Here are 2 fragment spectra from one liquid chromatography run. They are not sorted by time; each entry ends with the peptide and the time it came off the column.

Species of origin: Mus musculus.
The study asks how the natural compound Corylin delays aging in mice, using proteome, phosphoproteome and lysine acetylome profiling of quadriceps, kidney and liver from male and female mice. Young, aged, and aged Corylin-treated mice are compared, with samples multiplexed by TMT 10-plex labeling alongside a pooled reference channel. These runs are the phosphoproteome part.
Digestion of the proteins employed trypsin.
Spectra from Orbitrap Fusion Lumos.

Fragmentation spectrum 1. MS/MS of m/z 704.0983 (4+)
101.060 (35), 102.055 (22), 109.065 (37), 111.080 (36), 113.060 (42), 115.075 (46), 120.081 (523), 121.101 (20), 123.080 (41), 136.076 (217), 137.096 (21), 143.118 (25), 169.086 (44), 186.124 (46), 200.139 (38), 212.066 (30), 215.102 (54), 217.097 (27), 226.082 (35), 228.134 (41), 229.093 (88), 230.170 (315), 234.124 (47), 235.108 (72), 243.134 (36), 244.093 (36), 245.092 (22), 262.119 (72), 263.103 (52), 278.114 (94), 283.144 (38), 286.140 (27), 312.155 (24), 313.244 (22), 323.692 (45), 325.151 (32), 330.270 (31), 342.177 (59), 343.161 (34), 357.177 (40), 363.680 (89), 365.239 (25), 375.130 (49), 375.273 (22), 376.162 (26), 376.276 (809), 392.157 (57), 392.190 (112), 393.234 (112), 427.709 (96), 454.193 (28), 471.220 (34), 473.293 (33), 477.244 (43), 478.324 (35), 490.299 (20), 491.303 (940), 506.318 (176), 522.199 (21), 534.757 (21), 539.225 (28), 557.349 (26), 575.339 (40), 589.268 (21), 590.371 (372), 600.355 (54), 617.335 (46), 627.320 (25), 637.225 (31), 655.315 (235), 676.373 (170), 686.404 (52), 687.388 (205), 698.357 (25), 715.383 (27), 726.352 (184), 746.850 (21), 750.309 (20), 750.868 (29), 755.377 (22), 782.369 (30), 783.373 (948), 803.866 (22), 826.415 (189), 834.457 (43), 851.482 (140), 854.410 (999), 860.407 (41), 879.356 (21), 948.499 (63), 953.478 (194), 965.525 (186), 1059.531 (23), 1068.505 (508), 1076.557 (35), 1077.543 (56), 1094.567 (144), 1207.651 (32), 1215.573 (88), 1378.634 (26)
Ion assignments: 376.28 -> y1 +K(tmt), 491.30 -> y2 +D, 590.37 -> y3 +V, 851.48 -> y5 +FN, 965.53 -> y6 +N, 1094.57 -> y7 +E, 1207.65 -> y8 +L, 393.23 -> b1 +(tmt)-Y, 506.32 -> b2 +L, 655.32 -> b3 +C(mmts), 726.35 -> b4 +A, 783.37 -> b5 +G, 854.41 -> b6 +A, 953.48 -> b7 +V, 1068.51 -> b8 +D, 1215.57 -> b9 +F, 1378.63 -> b10 +Y, 473.29 -> y2-H2O, 686.40 -> y4-H2O, 687.39 -> y4-NH3, 834.46 -> y5-NH3, 948.50 -> y6-NH3, 1076.56 -> y7-H2O, 1077.54 -> y7-NH3, 365.24 -> a1, 478.32 -> a2, 627.32 -> a3, 698.36 -> a4, 755.38 -> a5, 826.42 -> a6, 200.14 -> int. NL-CO, 215.10 -> int. VD, 226.08 -> int. EN-H2O, 228.13 -> int. NL, 229.09 -> int. NN, 234.12 -> int. NF-CO, 235.11 -> int. DF-CO, 243.13 -> int. LE, 244.09 -> int. EN, 262.12 -> int. NF, 263.10 -> int. DF, 278.11 -> int. YN, 286.14 -> int. AVD, 342.18 -> int. NNL, 343.16 -> int. GAVD, 357.18 -> int. NLE, 376.16 -> int. NFN, 392.16 -> int. YNN, 471.22 -> int. NNLE, 539.23 -> int. FYNN, 102.06 -> immonium E, 120.08 -> immonium F, 136.08 -> immonium Y, 230.17 -> tag ion
Proposed sequence: (tmt)-YLC(mmts)AGAVDFYNNLENFNVDK(tmt)
Estimated confidence: high, 99%
Other possibilities: none close
RT (min): 85.2

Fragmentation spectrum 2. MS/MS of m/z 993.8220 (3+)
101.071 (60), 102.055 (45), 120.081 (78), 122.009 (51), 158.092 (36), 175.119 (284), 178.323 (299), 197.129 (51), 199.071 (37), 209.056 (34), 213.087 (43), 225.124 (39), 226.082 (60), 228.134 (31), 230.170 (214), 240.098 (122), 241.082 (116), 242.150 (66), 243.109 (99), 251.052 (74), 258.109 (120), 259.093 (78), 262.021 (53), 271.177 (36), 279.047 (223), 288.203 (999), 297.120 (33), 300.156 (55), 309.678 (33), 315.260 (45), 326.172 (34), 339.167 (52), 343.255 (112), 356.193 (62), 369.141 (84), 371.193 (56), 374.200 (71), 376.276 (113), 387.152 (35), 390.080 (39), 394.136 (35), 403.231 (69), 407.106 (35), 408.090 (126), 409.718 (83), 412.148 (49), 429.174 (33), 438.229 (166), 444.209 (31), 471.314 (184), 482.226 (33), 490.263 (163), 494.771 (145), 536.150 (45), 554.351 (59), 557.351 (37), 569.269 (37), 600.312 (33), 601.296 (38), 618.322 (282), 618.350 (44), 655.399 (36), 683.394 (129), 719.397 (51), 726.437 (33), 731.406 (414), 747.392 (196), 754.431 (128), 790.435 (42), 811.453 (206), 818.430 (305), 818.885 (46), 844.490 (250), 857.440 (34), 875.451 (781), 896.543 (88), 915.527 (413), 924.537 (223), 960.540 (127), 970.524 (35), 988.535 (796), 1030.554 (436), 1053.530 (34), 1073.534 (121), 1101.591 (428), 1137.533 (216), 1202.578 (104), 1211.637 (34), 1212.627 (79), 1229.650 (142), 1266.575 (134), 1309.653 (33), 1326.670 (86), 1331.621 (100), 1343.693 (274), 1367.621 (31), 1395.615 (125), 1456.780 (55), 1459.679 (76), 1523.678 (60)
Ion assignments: 175.12 -> y1 +R, 288.20 -> y2 +I, 403.23 -> y3 +D, 490.26 -> y4 +S, 618.32 -> y5 +Q, 731.41 -> y6 +L, 844.49 -> y7 +L, 915.53 -> y8 +A, 1030.55 -> y9 +D, 1101.59 -> y10 +A, 1229.65 -> y11 +Q, 1343.69 -> y12 +N, 1456.78 -> y13 +L, 857.44 -> y15^2 +EQ, 343.26 -> b1 +(tmt)-L, 471.31 -> b2 +Q, 618.35 -> b3 +M(ox), 747.39 -> b4 +E, 818.43 -> b5 +A, 875.45 -> b6 +G, 988.54 -> b7 +L, 1137.53 -> b8 +C(mmts), 1266.58 -> b9 +E, 1395.62 -> b10 +E, 1523.68 -> b11 +Q, 158.09 -> y1-NH3, 271.18 -> y2-NH3, 600.31 -> y5-H2O, 601.30 -> y5-NH3, 1211.64 -> y11-H2O, 1212.63 -> y11-NH3, 1326.67 -> y12-NH3, 554.35 -> b3-CH4SO, 683.39 -> b4-CH4SO, 754.43 -> b5-CH4SO, 811.45 -> b6-CH4SO, 924.54 -> b7-CH4SO, 970.52 -> b7-H2O, 1073.53 -> b8-CH4SO, 1202.58 -> b9-CH4SO, 1331.62 -> b10-CH4SO, 1459.68 -> b11-CH4SO, 315.26 -> a1, 719.40 -> a4, 790.44 -> a5, 960.54 -> a7, 1367.62 -> a10, 228.13 -> int. LN, 240.10 -> int. EQ-H2O, 241.08 -> int. EE-H2O, 242.15 -> int. QL, 243.11 -> int. NQ, 251.05 -> int. C(mmts)E-CO, 258.11 -> int. EQ, 259.09 -> int. EE, 279.05 -> int. C(mmts)E, 300.16 -> int. DAL, 356.19 -> int. QLN, 369.14 -> int. EEQ-H2O, 371.19 -> int. EQL, 387.15 -> int. EEQ, 390.08 -> int. C(mmts)EE-H2O, 408.09 -> int. C(mmts)EE, 429.17 -> int. NQAD, 444.21 -> int. LQSD, 536.15 -> int. C(mmts)EEQ, 101.07 -> immonium Q, 102.06 -> immonium E, 230.17 -> tag ion
Proposed sequence: (tmt)-LQM(ox)EAGLC(mmts)EEQLNQADALLQSDIR
Estimated confidence: high, 99%
Other possibilities: none close
RT (min): 83.6